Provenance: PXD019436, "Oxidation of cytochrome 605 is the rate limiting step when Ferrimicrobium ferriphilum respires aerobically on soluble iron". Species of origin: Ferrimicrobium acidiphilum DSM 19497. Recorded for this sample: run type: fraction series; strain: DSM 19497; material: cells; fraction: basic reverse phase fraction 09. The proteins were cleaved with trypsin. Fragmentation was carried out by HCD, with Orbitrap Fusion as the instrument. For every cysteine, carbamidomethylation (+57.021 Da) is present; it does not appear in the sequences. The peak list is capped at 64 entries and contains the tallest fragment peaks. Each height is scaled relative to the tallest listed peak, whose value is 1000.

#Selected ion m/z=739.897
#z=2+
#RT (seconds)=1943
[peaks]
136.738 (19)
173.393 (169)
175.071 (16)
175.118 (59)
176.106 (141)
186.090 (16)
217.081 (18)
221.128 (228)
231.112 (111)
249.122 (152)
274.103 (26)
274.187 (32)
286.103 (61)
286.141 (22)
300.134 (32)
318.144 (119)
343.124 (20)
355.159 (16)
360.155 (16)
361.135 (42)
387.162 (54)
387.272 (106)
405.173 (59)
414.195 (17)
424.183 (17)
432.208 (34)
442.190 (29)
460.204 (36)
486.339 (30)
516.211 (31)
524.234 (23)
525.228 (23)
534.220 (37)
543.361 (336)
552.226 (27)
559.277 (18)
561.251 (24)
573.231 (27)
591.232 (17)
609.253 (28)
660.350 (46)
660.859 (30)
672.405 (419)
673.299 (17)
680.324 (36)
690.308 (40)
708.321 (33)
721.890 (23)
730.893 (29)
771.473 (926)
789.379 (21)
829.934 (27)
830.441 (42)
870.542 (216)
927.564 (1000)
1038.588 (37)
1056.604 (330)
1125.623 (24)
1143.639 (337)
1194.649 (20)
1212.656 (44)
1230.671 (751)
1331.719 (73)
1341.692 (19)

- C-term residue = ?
  The residue is arginine (R).

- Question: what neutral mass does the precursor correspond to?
  Take the m/z, subtract 1.00728, multiply what remains by 2, and you get 1477.779 Da.

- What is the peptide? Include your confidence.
  FTSSEGVVEGVLVR (prob. 0.99)

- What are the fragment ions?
  175.071 internal-SS, 175.118 y1+, 217.081 internal-SE, 221.128 a2+, 231.112 b2-H2O+, 249.122 b2+, 274.103 internal-SEG, 274.187 y2+, 286.141 internal-EGV, 318.144 b3-H2O+, 361.135 internal-SSEG, 387.272 y3+, 486.339 y4+, 524.234 a5+, 534.220 b5-H2O+, 543.361 y5+, 552.226 b5+, 609.253 b6+, 672.405 y6+, 680.324 a7+, 690.308 b7-H2O+, 708.321 b7+, 730.893 precursor-H2O++, 771.473 y7+, 789.379 b8-H2O+, 870.542 y8+, 927.564 y9+, 1038.588 y10-H2O+, 1056.604 y10+, 1125.623 y11-H2O+, 1143.639 y11+, 1212.656 y12-H2O+, 1230.671 y12+, 1331.719 y13+

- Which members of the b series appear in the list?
  b2, b5, b6 and b7.

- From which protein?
  Ribosome maturation factor RimP (rimP, A0A0D8FVX1), residues 100 to 113.

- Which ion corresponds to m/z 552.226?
  The ion b5+ gives the peak at m/z 552.226; it corresponds to the first 5 residues (FTSSE), charge 1+.